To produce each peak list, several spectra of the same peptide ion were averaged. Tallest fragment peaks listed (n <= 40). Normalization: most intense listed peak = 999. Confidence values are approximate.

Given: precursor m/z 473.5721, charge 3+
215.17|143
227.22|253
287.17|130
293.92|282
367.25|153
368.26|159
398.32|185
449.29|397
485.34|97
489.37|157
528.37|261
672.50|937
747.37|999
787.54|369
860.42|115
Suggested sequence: SM(ox)HM(ox)LDIADLIK
Probability: 90%
Formula: C60H103N15O20S2
Intensity explained: 52%
Cleavages seen: 3 of 11
Order taken from the database: S1-L5, A8-K12
Assigned peaks: 672.50: y6, 747.37: b6, 787.54: y7, 860.42: b7

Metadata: Organism: Zea mays. The data were collected using HCD fragmentation. Fragment masses are of low resolution, good to about 0.5 m/z.